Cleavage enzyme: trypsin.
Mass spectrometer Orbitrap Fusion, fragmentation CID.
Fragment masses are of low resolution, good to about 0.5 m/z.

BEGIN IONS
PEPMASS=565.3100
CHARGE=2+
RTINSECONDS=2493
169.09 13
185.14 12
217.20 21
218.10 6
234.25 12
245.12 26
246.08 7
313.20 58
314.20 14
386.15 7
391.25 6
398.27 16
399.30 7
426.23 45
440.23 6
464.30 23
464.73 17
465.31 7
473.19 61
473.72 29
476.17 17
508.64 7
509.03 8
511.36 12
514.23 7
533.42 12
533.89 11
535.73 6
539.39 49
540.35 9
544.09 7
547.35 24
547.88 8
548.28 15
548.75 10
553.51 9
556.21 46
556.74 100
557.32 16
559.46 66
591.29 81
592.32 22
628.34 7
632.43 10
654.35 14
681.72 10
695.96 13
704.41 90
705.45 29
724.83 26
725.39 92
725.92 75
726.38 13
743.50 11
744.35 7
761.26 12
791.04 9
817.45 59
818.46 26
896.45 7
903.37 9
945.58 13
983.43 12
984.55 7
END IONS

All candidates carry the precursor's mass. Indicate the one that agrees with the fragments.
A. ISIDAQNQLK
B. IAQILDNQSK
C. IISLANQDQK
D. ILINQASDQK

B
b and y ions with a match: 5 for A, 15 for B, 5 for C and 4 for D.

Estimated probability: 99%
Peak identities:
ion	m/z
y2 +SK	234.25
y4 +NQ	476.17
y5 +D	591.29
y6 +L	704.41
y7 +I	817.45
y8 +Q	945.58
y8++	473.19
y9++ +A	509.03
b2 +IA	185.14
b3 +Q	313.20
b4 +I	426.23
b5 +L	539.39
b6 +D	654.35
b8 +NQ	896.45
b9 +S	983.43
a4	398.27
a5	511.36
prec-H2O++	556.74
b5 isotope	540.35
y5 isotope	592.32
y6 isotope	705.45
y7 isotope	818.46
b9 isotope	984.55